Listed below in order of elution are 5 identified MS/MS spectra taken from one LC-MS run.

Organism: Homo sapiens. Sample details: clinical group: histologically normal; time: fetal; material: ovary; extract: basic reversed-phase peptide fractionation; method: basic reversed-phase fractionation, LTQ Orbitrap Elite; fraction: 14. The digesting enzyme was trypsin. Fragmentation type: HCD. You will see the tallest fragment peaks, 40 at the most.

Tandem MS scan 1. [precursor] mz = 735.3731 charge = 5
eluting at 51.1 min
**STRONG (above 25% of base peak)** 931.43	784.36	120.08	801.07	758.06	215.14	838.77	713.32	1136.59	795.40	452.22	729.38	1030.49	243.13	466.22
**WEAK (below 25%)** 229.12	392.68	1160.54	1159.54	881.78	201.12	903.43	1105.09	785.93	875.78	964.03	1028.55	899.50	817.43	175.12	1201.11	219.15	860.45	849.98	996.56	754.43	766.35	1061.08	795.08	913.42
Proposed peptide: EGRPSGEAFVELESEEEVKLALKKDRETM[+15.9949]GHR
Conf.: 0.90
Theoretical neutral mass: 3671.8213 Da | Precursor mass error: +2.1 ppm | Intensity explained: 83% | Protein match: Heterogeneous nuclear ribonucleoprotein H2 (HNRNPH2, P55795) | Protein's organism: Homo sapiens | Measured neutral mass: 3671.829 Da
Interpreted peaks:
120.08 imm(F)
175.12 y1
201.12 internal VE-CO
215.14 internal EL-CO
229.12 internal VE
243.13 internal EL
392.68 b8++
466.22 b9++
713.32 b7
729.38 y12++
758.06 y19+++
766.35 b8-H2O
784.36 b8
785.93 y13++
801.07 y20+++
838.77 y21+++
849.98 y14++
881.78 y22+++
899.50 y15++
903.43 a9
913.42 b9-H2O
931.43 b9
964.03 y16++
996.56 y17-CH4SO++
1028.55 y17++
1030.49 b10
1136.59 y19++
1159.54 b11
1160.54 b11 iso1
1201.11 y20++

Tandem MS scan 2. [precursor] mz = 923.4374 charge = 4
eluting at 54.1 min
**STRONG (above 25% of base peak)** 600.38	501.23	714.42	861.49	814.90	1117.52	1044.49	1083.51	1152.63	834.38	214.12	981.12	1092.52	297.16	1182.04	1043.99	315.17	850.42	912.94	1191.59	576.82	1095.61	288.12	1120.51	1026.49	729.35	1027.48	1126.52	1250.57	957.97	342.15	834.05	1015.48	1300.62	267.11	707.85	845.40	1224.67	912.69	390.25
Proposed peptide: [+43.0058]-GLTEGLHGFHVHEFGDNTAGC[+57.0215]TSAGPHFNPLSRK
Conf.: 0.99
Theoretical neutral mass: 3689.7182 Da | Precursor mass error: +0.6 ppm | Intensity explained: 78% | Protein match: Superoxide dismutase [Cu-Zn] (SOD1, P00441) | Protein's organism: Homo sapiens | Measured neutral mass: 3689.720 Da
Interpreted peaks:
214.12 b2
267.11 internal HE
288.12 internal TEG
297.16 b3-H2O
315.17 b3
342.15 internal HGF
390.25 y3
501.23 b5
576.82 y10++
600.38 y5
714.42 y6
729.35 b13++
814.90 y15++
834.05 y23+++
834.38 y23+++ iso1
850.42 y16++
861.49 y7
957.97 y18++
1015.48 y19++
1026.49 y28+++
1043.99 y20++
1044.49 y20++ iso1
1092.52 b10
1095.61 y9
1117.52 y21++
1152.63 y10
1182.04 y22++
1191.59 b11
1250.57 y23++

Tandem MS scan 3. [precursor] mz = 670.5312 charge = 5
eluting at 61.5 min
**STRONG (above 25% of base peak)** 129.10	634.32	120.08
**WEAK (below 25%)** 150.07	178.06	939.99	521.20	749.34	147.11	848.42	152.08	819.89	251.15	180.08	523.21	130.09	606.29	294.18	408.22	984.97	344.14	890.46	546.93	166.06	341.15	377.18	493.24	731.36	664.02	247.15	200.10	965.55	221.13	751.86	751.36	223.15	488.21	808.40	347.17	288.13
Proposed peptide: [+42.0106]-HLDDLKGTFAQLSELHC[+57.0215]DKLHVDPENFK
Conf.: 0.90
Theoretical neutral mass: 3347.6245 Da | Precursor mass error: -1.4 ppm | Intensity explained: 70% | Measured neutral mass: 3347.620 Da
Interpreted peaks:
120.08 imm(F)
129.10 y1-H2O
130.09 y1-NH3
147.11 y1
152.08 a1
180.08 b1
200.10 internal AQ
223.15 internal LH-CO
251.15 internal LH
294.18 y2
341.15 internal PEN
344.14 internal LDD
347.17 internal FAQ
377.18 internal GTFA
408.22 y3
488.21 internal PENF
493.24 y8++
523.21 b4
546.93 y13+++
634.32 y5
749.34 y6
751.36 y12++
751.86 y12++ iso1
819.89 y13++
848.42 y7

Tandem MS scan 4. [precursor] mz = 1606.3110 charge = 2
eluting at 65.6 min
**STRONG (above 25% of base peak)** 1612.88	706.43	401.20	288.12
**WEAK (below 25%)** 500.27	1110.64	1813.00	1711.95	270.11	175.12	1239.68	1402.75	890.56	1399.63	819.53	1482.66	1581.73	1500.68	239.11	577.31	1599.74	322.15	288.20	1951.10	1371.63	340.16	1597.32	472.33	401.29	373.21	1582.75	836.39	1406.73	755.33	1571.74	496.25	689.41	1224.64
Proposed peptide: TTGIVM[+15.9949]DSGDGVTHIVPIYEGYALPHAILR
Conf.: 0.90
Theoretical neutral mass: 3210.6383 Da | Precursor mass error: -9.6 ppm | Intensity explained: 56% | Protein match: Beta-actin-like protein 2 (ACTBL2, Q562R1) | Protein's organism: Homo sapiens | Measured neutral mass: 3210.607 Da
Interpreted peaks:
175.12 y1
239.11 internal TH
288.20 y2
373.21 b4
401.29 y3
472.33 y4
689.41 y6-NH3
706.43 y6
819.53 y7
890.56 y8
1110.64 y10
1239.68 y11
1402.75 y12
1597.32 precursor-H2O++
1612.88 y14
1711.95 y15

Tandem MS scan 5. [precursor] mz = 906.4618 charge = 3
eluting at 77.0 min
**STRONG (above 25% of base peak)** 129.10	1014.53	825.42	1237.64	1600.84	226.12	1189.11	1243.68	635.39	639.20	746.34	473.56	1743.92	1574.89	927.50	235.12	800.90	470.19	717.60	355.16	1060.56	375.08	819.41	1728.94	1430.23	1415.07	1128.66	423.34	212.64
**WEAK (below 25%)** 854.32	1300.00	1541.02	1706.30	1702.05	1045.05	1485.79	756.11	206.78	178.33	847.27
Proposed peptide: [+43.0058]-SLPGAEDYIKDLETKSYESLFIR
Conf.: 0.90
Theoretical neutral mass: 2716.3596 Da | Precursor mass error: +1.5 ppm | Intensity explained: 45% | Protein match: Cartilage-associated protein (CRTAP, O75718) | Protein's organism: Homo sapiens | Measured neutral mass: 2716.364 Da
Interpreted peaks:
226.12 b2-H2O
355.16 internal PGAE
635.39 y5
825.42 y21+++
927.50 y7
1014.53 y8
1060.56 y17++
1189.11 y20++
1237.64 y21++
1243.68 y10
1485.79 y12
1600.84 y13
1728.94 y14